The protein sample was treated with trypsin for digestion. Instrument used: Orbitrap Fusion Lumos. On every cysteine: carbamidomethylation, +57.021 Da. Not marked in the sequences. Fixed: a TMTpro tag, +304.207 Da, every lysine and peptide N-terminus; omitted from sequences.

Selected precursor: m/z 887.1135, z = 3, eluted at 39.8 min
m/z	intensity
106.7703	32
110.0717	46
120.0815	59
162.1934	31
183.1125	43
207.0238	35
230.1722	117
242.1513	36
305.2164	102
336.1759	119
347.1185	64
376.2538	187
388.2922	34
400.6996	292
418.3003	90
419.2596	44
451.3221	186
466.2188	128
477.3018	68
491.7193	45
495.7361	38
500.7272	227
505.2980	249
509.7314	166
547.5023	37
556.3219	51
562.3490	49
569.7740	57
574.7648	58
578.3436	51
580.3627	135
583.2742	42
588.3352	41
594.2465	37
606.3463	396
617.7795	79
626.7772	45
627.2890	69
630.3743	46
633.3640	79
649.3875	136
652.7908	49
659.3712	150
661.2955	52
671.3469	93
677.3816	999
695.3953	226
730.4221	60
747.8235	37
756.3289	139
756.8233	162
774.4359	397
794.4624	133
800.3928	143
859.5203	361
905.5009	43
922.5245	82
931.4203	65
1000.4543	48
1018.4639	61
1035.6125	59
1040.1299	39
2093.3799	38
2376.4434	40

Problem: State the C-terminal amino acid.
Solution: Lysine, symbol K.

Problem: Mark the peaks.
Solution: {"677.38": "y3-H2O", "400.70": "b4^2", "500.73": "b6-H2O^2", "695.40": "y3", "451.32": "y1", "509.73": "b6^2", "800.39": "b4", "756.33": "b11^2", "580.36": "y2", "794.46": "y4", "466.22": "b5^2", "336.18": "b3^2", "305.22": "tag ion", "671.35": "b3", "922.52": "y5", "617.78": "b8-H2O^2", "931.42": "b5", "1018.46": "b6", "1035.61": "y6", "120.08": "imm(F)", "574.76": "b7-NH3^2", "661.30": "b9-H2O^2", "556.32": "b2", "562.35": "y2-H2O", "1000.45": "b6-H2O", "110.07": "imm(H)", "626.78": "b8^2", "419.26": "b1", "905.50": "y5-NH3", "583.27": "b7^2", "747.82": "b11-NH3^2", "242.15": "int. IQ"}

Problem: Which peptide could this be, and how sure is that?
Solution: NHDEMSFSSGDIIQVDEK
P(correct): 99%